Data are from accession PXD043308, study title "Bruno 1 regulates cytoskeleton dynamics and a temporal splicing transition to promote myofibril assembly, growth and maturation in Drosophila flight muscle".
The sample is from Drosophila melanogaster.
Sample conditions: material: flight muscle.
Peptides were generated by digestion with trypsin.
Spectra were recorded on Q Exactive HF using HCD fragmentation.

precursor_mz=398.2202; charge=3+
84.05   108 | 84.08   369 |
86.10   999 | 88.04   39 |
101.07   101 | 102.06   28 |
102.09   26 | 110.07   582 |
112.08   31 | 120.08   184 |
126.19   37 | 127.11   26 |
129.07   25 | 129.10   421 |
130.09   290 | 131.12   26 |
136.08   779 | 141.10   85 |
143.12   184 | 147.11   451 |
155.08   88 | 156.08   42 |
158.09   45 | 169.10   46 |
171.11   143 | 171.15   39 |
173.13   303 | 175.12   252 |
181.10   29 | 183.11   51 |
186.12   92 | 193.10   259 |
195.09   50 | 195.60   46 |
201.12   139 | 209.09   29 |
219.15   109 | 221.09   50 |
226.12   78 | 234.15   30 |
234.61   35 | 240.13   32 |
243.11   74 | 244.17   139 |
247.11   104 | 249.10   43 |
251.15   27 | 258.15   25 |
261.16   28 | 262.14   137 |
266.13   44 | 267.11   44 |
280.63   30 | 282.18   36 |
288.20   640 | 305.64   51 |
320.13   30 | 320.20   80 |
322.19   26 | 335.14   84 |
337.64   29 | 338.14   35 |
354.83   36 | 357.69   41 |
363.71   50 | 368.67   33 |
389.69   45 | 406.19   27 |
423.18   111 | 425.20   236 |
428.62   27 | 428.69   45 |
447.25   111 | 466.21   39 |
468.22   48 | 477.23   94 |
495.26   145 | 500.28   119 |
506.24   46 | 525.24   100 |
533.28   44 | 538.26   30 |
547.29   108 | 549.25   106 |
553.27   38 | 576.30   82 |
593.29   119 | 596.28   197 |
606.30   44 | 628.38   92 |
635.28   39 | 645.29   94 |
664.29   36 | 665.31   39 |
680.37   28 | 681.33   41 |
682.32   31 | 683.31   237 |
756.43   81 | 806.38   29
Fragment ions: 86.10 is imm. L/I; 288.20 is y2; 110.07 is imm. H; 84.08 is imm. K-NH3; 175.12 is y1; 143.12 is a2; 171.11 is b2; 500.28 is y4; 447.25 is y7++; 547.29 is y9++; 84.05 is imm. E-H2O; 101.07 is imm. Q; 628.38 is y5; 756.43 is y6; 158.09 is y1-NH3; 88.04 is imm. D; 466.21 is internal-AEHQ; 338.14 is internal-AEH; 320.13 is internal-AEH-H2O; 102.06 is imm. E
Proposed peptide: VAEHQKPDIR - 99%
Calculated monoisotopic mass: 1191.6360 Da; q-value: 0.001; Neutral mass: 1191.639 Da; Stretches of unproven order: P7-D8